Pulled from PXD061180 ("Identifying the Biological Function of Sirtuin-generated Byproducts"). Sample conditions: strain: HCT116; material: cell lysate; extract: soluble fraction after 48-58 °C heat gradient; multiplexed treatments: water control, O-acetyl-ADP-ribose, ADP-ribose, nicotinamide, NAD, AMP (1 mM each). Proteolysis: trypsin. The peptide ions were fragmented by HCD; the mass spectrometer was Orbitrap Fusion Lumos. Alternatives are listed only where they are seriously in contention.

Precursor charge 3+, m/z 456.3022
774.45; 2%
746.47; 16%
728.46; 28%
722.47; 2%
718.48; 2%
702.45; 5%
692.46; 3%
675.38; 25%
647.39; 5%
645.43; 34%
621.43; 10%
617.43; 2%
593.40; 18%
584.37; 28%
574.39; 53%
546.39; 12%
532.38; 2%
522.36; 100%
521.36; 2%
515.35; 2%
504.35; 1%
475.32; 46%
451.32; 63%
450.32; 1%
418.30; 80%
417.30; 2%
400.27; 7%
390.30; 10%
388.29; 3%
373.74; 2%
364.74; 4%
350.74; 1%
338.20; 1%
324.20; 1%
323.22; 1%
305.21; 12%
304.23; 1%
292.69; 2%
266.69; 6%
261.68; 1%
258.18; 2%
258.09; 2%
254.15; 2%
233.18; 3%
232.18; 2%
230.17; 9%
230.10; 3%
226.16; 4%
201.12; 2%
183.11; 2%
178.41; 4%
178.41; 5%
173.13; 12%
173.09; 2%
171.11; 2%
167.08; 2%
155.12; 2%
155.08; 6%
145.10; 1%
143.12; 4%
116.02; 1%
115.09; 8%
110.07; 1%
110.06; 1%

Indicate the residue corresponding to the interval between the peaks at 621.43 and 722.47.
The residue matching the gap of 101.04 is threonine (T), residue mass 101.05.

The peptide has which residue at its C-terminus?
Residue: lysine (K).

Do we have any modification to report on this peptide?
Yes, the peptide bears a TMTpro tag on the N-terminus and a TMTpro tag on K8.

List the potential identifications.
* (tmtpro)-LGVATVAK(tmtpro) [0.99]

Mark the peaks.
451.32 y(1), 522.36 y(2), 261.68 y(2)(2+), 621.43 y(3), 722.47 y(4), 418.30 b(1), 475.32 b(2), 574.39 b(3), 645.43 b(4), 746.47 b(5), 504.35 y(2)-H2O, 728.46 b(5)-H2O, 390.30 a(1), 546.39 a(3), 617.43 a(4), 718.48 a(5), 143.12 int VA-CO, 145.10 int AT-CO, 155.08 int AT-H2O, 171.11 int VA, 173.09 int AT, 173.13 int TV-CO, 183.11 int TV-H2O, 201.12 int TV, 305.21 cleaved tag
Likely interfering peptide: (tmtpro)-LPC(cam)VAAK(tmtpro), charge 3, m/z 456.28; its peaks: 515.35 b(2), 593.40 y(3), 675.38 b(3), 692.46 y(4), 774.45 b(4)